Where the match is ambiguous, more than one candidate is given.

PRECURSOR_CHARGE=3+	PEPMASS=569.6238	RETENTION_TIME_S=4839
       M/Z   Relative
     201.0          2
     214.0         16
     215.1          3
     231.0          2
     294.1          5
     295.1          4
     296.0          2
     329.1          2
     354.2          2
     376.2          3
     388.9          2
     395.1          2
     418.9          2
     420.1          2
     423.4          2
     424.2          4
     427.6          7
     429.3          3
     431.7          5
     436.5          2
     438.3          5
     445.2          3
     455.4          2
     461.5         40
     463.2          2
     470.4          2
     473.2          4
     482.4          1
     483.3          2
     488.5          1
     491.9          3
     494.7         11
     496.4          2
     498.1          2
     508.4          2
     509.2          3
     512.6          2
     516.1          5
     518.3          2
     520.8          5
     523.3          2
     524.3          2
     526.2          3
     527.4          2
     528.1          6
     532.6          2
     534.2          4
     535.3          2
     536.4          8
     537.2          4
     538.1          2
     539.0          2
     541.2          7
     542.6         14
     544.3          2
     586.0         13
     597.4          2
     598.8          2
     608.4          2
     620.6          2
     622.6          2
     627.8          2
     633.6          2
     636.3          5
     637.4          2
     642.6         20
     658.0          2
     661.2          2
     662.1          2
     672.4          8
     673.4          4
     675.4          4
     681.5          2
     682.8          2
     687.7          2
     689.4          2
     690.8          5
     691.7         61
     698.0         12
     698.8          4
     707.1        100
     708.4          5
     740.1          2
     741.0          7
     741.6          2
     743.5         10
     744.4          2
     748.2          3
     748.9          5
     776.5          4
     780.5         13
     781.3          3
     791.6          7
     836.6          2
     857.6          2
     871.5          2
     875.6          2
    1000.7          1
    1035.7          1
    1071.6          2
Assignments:
* 424.2 = b3
* 436.5 = y7++
* 518.3 = b9++
* 536.4 = y9++
* 586.0 = y10++
* 636.3 = b5
* 637.4 = b5 isotope
* 642.6 = y11++
* 672.4 = y5
* 673.4 = y5 isotope
* 698.0 = y12-H2O++
* 707.1 = y12++
* 743.5 = y6
* 744.4 = y6 isotope
* 780.5 = y13++
Possible sequences:
1. FM[+15.9949]EIVAEQALQHFK (very strong)
Modified residues: oxidation on M2
Formula: C78H119N19O22S
Error: -0.1 ppm
Explained intensity: 36%
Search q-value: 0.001
Taxon: Gallus gallus
Precursor neutral mass: 1705.850 Da
Residues whose order the peaks leave open: A6-E7, L10-K14

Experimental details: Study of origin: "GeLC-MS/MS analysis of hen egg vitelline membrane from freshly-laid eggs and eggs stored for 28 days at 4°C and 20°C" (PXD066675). The sample under study is from Gallus gallus. The study asks how the proteome of the hen egg vitelline membrane changes during 28 days of egg storage at 4 °C and at 20 °C. Membranes from freshly laid eggs and from stored eggs were pooled (six pools of four eggs per condition) and analysed by label-free GeLC-MS/MS in technical triplicate. The sample: strain: Lohmann Tradition laying hens; material: egg vitelline membrane; time: 28 days storage; treatment: storage at 4 °C. The digestion used trypsin. The mass spectrometer was LTQ Orbitrap Velos. The fragment scans are low resolution (about ±0.5 m/z).